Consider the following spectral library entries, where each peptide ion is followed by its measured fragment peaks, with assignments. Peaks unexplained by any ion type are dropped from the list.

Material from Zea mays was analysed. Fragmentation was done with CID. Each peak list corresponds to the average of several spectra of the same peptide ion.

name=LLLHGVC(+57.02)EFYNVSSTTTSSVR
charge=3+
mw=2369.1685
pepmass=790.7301
mass/charge, rel_int, ion
549.296, 105, y5
633.403, 103, b6
650.340, 238, y6
673.823, 284, b11^2
674.322, 372, b11^2 isotope
723.354, 175, b12^2
723.865, 124, b12^2 isotope
751.385, 238, y7
793.420, 85, b7
838.414, 529, y8
922.462, 262, b8
925.445, 1000, y9
1024.516, 166, y10
1121.535, 80, y11-NH3
1138.548, 83, y11
1346.633, 87, b11
Match confidence: 99%

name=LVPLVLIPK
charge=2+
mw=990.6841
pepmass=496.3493
mass/charge, rel_int, ion
244.160, 346, y2
357.242, 137, y3
390.266, 610, y7^2
470.325, 146, y4
569.392, 628, y5
682.478, 504, y6
779.528, 1000, y7
Match confidence: 99%

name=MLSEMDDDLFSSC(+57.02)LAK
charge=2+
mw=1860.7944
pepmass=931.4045
mass/charge, rel_int, ion
217.135, 402, a2
331.231, 185, y3
433.205, 234, a4
448.176, 144, int(SSC(+57.02)L)
461.194, 237, b4
463.148, 167, int(SEMD)
491.257, 244, y4
578.287, 303, y5
665.319, 1000, y6
701.294, 342, y12^2
707.272, 152, b6
809.334, 574, y14^2
812.389, 887, y7
822.290, 186, b7
856.864, 163, y15-H2O^2
865.876, 189, y15^2
922.891, 222, prec-NH3^2
925.482, 305, y8
1040.489, 167, y9
1050.405, 146, b9
1155.517, 185, y10
1197.474, 159, b10
Match confidence: 99%

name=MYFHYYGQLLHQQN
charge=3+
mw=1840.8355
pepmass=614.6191
mass/charge, rel_int, ion
371.165, 266, y3-H2O
507.257, 257, int(LHQQ)
526.232, 390, y4
551.239, 161, a4
579.234, 487, b4
639.313, 1000, y5
700.826, 191, y11^2
735.374, 381, y6-NH3
742.298, 907, b5
752.401, 637, y6
765.853, 440, y12-NH3^2
847.378, 371, y13-NH3^2
855.892, 385, y13^2
880.437, 168, y7
920.453, 391, y8-NH3
937.477, 204, y8
962.385, 296, b7
1090.435, 226, b8
1263.602, 282, y10
Match confidence: 99%